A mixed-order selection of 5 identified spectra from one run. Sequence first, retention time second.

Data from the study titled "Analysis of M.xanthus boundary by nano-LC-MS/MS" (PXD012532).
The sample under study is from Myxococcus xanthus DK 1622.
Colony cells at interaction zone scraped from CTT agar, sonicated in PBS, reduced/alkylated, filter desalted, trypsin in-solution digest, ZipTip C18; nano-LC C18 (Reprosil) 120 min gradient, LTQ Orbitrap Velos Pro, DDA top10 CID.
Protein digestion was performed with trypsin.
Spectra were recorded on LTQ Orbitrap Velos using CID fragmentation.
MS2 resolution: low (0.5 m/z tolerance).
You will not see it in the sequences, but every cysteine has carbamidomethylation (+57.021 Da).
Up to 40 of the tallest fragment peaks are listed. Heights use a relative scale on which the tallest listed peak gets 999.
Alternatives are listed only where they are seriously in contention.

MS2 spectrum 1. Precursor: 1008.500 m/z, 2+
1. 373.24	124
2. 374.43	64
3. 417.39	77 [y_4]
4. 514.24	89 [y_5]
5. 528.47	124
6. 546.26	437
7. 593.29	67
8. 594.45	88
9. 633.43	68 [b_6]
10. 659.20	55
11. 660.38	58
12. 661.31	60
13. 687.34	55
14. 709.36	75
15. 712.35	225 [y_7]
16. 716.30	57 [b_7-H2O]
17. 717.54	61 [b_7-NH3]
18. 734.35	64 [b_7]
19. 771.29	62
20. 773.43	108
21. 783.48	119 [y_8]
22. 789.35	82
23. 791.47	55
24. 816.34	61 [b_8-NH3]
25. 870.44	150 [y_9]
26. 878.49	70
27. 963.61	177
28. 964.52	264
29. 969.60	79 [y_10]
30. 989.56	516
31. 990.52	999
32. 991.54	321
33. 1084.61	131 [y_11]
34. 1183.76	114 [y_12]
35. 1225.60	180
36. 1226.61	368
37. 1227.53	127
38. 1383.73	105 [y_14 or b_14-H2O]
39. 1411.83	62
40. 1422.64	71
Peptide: TCSANVTVVDVSAPTPGANR - 99%
tR = 58.7 min

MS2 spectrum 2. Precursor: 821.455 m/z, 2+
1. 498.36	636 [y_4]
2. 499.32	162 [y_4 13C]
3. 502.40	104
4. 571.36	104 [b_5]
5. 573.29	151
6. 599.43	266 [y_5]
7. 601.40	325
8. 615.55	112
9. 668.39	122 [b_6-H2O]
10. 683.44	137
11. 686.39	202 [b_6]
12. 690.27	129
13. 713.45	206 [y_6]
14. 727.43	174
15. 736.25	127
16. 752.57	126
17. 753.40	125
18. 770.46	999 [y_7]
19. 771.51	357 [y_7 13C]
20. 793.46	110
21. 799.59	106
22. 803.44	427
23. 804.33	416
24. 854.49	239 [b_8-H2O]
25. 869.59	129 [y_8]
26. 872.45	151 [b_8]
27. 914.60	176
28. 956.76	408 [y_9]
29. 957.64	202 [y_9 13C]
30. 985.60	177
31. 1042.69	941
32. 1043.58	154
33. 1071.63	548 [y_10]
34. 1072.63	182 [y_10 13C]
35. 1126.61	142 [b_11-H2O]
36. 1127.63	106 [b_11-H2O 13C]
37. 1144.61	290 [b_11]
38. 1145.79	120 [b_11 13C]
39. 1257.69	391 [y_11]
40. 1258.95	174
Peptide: IGTLWDSVGNTPLLR - 99%
tR = 90.7 min

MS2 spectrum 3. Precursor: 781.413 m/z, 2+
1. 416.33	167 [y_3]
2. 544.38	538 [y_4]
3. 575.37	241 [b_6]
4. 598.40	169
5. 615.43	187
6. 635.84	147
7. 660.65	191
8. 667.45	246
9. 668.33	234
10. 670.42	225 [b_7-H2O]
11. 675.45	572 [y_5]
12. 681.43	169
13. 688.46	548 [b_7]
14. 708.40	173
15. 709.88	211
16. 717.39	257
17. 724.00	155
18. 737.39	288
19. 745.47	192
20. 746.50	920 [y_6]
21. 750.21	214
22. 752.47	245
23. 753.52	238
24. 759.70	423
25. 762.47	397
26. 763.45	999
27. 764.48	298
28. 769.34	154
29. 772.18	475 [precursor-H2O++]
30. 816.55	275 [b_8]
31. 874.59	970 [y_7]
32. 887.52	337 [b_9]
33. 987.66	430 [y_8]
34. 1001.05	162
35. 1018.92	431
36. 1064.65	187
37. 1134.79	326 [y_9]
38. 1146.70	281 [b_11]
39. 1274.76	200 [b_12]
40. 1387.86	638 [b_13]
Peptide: GAIGEFIQAMQQIR - 99%
tR = 98.3 min

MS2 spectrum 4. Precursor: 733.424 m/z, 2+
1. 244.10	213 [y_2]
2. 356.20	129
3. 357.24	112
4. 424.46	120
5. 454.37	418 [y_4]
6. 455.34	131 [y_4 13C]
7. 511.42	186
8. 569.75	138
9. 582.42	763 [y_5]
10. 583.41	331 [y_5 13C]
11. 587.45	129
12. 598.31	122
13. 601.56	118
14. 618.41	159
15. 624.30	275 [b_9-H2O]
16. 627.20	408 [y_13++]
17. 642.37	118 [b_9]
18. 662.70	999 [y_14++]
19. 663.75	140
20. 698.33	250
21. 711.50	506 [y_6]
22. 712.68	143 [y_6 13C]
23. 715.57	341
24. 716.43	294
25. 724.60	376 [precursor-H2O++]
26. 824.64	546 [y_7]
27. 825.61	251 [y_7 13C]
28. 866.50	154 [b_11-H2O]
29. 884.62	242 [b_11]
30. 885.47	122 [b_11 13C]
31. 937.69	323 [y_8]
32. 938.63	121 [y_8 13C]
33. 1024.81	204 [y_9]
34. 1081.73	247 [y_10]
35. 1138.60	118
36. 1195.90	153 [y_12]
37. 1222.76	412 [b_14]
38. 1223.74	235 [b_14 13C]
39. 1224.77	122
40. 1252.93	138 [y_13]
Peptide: AAAGGGGSIIEKPLPK - 99%
tR = 48.4 min

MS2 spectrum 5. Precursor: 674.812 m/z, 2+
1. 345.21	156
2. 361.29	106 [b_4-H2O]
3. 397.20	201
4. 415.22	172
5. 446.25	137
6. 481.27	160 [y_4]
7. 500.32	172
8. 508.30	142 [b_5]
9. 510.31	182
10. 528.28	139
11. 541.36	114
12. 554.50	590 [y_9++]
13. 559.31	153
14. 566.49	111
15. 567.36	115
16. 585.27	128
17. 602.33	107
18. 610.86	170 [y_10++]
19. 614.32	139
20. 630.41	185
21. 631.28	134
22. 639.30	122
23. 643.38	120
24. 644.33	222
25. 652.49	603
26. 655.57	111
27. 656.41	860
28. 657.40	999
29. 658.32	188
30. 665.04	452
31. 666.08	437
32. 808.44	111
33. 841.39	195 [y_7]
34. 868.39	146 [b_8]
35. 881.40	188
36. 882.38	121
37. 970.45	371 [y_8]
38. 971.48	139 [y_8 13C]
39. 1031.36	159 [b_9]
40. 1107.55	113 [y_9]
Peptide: GALHECSIYGNK - 90%
tR = 44.4 min